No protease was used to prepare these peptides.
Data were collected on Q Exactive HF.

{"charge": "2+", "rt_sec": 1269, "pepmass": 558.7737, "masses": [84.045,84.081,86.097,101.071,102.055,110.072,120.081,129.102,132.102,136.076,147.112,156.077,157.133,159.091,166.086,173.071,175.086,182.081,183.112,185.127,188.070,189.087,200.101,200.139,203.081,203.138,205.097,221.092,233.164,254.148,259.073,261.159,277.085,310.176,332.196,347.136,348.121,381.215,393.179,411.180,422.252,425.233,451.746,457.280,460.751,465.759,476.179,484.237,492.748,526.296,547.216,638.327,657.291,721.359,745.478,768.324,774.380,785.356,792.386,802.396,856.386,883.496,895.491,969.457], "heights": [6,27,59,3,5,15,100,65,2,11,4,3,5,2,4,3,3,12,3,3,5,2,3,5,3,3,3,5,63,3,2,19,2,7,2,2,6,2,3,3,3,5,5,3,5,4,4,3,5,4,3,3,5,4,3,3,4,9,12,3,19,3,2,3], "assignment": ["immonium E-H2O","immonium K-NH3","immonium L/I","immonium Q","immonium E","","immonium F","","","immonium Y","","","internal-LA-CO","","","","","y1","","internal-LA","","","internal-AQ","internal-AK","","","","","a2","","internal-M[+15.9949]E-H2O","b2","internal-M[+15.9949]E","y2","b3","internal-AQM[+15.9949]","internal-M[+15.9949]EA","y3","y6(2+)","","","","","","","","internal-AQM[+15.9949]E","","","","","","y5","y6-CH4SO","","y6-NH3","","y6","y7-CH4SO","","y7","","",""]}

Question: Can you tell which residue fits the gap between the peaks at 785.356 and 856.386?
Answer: The difference is 71.030, which corresponds to alanine (A), residue mass 71.037.

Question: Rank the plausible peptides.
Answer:
#1 FLAQM[+15.9949]EAKY (very strong, 99%)

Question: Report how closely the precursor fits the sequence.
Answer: By calculation the m/z is 558.7733, which means an error of +0.6 ppm.

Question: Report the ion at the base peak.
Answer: m/z 120.081, ion immonium F, the immonium ion of phenylalanine.